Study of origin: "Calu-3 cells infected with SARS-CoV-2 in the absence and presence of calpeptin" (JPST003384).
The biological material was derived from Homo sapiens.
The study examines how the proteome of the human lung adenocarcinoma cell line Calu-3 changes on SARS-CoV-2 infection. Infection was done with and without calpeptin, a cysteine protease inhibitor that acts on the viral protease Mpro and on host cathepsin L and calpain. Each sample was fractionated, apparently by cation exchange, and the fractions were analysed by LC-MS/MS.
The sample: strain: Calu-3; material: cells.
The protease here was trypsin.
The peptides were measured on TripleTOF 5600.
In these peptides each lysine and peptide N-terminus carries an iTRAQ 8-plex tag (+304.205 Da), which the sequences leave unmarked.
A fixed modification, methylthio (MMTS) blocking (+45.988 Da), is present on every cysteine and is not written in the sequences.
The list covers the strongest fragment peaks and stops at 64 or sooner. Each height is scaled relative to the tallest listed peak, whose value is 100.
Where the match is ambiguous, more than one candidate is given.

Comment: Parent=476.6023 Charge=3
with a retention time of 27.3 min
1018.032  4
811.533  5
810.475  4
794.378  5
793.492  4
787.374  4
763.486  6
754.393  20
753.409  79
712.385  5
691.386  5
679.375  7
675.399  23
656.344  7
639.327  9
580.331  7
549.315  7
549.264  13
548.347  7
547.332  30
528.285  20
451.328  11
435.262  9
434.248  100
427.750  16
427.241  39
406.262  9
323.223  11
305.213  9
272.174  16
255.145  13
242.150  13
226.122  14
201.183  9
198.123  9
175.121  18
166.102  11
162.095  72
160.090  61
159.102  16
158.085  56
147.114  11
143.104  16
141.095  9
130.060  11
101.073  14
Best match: ELQPQQQPR
Posterior probability: 99%
Modified residues: only the fixed ones | Theoretical neutral mass: 1426.7835 Da | Precursor error: +1.1 ppm | Explained intensity: 40% | Cleavages seen: 7 of 8 | Protein: Afadin (AFDN, P55196) | Precursor neutral mass: 1426.785 Da
Ions assigned:
1018.032  4 unassigned
811.533  5 unassigned
810.475  4 unassigned
794.378  5 unassigned
793.492  4 unassigned
787.374  4 unassigned
763.486  6 unassigned
754.393  20 unassigned
753.409  79 y6
712.385  5 unassigned
691.386  5 unassigned
679.375  7 unassigned
675.399  23 b3
656.344  7 y5
639.327  9 y5-NH3
580.331  7 unassigned
549.315  7 unassigned
549.264  13 unassigned
548.347  7 unassigned
547.332  30 b2
528.285  20 y4
451.328  11 unassigned
435.262  9 unassigned
434.248  100 b1
427.750  16 unassigned
427.241  39 unassigned
406.262  9 a1
323.223  11 unassigned
305.213  9 intact tag
272.174  16 y2
255.145  13 y2-NH3
242.150  13 unassigned
226.122  14 unassigned
201.183  9 unassigned
198.123  9 unassigned
175.121  18 y1
166.102  11 unassigned
162.095  72 unassigned
160.090  61 unassigned
159.102  16 unassigned
158.085  56 unassigned
147.114  11 unassigned
143.104  16 unassigned
141.095  9 unassigned
130.060  11 unassigned
101.073  14 unassigned